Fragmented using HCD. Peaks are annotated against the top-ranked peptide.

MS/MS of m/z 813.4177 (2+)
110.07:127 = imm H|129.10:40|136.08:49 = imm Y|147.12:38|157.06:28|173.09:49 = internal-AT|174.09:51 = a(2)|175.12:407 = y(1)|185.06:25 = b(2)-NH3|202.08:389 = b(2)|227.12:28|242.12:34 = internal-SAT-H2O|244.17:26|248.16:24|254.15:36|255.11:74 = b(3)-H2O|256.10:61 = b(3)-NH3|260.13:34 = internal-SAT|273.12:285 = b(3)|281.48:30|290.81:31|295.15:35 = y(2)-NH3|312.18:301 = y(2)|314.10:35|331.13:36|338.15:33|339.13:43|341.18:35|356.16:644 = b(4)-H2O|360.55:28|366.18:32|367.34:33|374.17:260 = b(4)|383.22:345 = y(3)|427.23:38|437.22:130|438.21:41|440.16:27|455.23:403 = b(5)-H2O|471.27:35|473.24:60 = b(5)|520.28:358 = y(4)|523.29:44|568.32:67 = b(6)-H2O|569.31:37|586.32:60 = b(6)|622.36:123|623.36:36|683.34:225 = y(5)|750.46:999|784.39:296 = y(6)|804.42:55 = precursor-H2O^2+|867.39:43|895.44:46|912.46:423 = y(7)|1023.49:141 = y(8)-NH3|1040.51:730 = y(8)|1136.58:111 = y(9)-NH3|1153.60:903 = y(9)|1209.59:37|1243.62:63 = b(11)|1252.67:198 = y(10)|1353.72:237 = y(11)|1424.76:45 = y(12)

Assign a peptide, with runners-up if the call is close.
{"NSATVLQQTYHAHR": 0.99}